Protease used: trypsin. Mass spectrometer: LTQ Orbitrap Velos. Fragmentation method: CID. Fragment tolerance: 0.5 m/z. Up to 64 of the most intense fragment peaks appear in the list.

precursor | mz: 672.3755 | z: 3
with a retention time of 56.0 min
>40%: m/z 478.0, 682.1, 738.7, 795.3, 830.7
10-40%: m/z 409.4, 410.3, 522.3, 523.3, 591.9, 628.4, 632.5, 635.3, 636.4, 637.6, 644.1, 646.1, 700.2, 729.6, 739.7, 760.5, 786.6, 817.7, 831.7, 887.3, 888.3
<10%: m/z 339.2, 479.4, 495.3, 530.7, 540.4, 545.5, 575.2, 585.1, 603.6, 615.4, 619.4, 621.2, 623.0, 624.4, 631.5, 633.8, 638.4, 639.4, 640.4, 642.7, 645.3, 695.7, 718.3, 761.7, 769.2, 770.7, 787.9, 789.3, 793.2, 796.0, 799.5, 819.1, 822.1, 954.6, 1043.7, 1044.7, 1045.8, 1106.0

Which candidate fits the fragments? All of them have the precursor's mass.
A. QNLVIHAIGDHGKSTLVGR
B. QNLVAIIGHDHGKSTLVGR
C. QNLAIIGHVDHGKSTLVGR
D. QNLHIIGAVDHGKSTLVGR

C (QNLAIIGHVDHGKSTLVGR). Matched b and y ions per candidate: 11 for A, 13 for B, 16 for C and 13 for D.

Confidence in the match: 99%
Labelled peaks: 545.5: y(5) | 632.5: y(6) | 760.5: y(7) | 817.7: y(8) | 954.6: y(9) | 478.0: y(9)²⁺ | 585.1: y(11)²⁺ | 682.1: y(13)²⁺ | 738.7: y(14)²⁺ | 795.3: y(15)²⁺ | 830.7: y(16)²⁺ | 887.3: y(17)²⁺ | 540.4: b(5) | 628.4: b(12)²⁺ | 615.4: y(6)-NH3 | 799.5: y(8)-H2O | 339.2: b(3)-NH3 | 523.3: b(5)-NH3 | 619.4: b(12)-H2O²⁺ | 409.4: y(8)²⁺ or b(4)-H2O | 522.3: b(5)-H2O or b(10)-H2O²⁺ | 761.7: y(7) M+1